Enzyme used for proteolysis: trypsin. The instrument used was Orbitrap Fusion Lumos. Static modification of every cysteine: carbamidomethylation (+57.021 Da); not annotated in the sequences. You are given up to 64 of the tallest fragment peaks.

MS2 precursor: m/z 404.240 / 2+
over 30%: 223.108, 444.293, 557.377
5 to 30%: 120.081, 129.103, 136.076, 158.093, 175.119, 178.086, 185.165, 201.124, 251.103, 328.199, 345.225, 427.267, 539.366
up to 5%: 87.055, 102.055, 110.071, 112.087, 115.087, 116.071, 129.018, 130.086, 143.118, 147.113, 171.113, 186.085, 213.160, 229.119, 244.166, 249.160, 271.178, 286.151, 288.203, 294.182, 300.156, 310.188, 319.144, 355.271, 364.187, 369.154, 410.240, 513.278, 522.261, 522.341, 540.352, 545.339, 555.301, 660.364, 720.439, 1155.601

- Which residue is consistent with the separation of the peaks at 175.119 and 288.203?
  Here the gap is 113.084, a match for leucine or isoleucine (L/I) with its residue mass of 113.084.

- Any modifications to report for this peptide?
  No.

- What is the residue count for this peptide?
  7 residues in total.

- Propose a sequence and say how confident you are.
  SYIVGLR (99%)

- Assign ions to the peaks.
  223.108: a2
557.377: y5
444.293: y4
345.225: y3
136.076: imm. Y
175.119: y1
251.103: b2
328.199: y3-NH3
427.267: y4-NH3
158.093: y1-NH3
185.165: IV-CO internal
271.178: y2-NH3
143.118: GL-CO internal
540.352: y5-NH3
171.113: GL internal
720.439: y6
288.203: y2
213.160: IV internal
112.087: imm. R-NH3
364.187: b3

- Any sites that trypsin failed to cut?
  No, none.